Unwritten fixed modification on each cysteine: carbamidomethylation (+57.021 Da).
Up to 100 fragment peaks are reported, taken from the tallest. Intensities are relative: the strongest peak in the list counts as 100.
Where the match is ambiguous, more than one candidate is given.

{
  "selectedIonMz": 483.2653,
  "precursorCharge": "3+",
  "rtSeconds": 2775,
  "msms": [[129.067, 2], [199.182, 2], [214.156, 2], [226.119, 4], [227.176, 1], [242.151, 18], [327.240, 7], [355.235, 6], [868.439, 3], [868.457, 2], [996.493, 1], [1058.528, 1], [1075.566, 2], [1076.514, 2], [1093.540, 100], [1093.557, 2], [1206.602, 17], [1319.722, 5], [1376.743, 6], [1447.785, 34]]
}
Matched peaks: 868.439 = y7 | 996.493 = y8 | 1093.557 = y9 | 1319.722 = y11 | 1376.743 = y12 | 129.067 = b2 | 242.151 = b3 | 355.235 = b4 | 1076.514 = y9-NH3 | 1075.566 = b10-H2O | 214.156 = a3 | 327.240 = a4 | 1447.785 = prec
Putative IDs:
1. AGLIPQWNVNAHK, firm, 99%
PTMs: none | Molecular formula: C66H102N20O17 | Calculated monoisotopic mass: 1446.7732 Da | Error: +0.6 ppm | Intensity explained: 41% | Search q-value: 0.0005

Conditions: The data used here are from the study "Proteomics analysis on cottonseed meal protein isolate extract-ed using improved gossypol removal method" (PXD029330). Biological source: Gossypium hirsutum. Conditions of this sample: material: cottonseed meal protein isolate; treatment: gossypol removal (phosphoric acid in ethanol). Proteolysis was carried out with trypsin. MS instrument: TripleTOF 6600.